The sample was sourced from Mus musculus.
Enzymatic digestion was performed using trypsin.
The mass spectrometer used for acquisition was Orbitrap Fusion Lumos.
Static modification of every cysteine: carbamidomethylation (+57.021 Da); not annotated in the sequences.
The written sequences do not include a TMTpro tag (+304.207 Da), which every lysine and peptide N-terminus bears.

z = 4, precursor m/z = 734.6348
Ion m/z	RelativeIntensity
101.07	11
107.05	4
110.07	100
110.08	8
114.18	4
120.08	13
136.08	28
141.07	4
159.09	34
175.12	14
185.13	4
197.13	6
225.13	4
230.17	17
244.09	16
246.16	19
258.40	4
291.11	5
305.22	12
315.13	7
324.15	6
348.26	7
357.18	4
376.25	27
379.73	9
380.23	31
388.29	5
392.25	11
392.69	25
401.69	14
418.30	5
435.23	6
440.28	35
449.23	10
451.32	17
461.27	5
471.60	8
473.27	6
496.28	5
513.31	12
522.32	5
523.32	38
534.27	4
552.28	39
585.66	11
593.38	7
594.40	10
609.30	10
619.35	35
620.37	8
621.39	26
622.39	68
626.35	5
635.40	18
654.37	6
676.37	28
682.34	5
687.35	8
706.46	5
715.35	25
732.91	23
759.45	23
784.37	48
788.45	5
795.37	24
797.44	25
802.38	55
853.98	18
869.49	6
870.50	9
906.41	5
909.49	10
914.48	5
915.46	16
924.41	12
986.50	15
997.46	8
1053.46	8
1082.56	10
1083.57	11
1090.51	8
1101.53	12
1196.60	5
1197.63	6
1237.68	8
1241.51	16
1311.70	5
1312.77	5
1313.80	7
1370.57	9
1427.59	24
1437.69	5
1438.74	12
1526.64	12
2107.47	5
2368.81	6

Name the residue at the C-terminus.
Lysine, written K.

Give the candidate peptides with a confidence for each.
SCYSLADQLELNPDFSRPSK
ID confidence: 0.99
Lower-ranked matches: -

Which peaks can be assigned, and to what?
imm Q 101.07, imm F 120.08, imm Y 136.08, intact tag 305.22, int ADQ 315.13, int DQL 357.18, b1 392.25, int YSLA 435.23, y1 451.32, y6^2+ 513.31, b2-H2O 534.27, b2 552.28, y8^2+ 619.35, y3 635.40, y9^2+ 676.37, a3 687.35, b3 715.35, y10^2+ 732.91, b4-H2O 784.37, y11^2+ 797.44, b4 802.38, y12^2+ 853.98, y13-NH3^2+ 909.49, b5 915.46, b6 986.50, b7 1101.53, y8 1237.68

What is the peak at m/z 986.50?
m/z 986.50: b6, the first 6 residues (SCYSLA), charge 1+.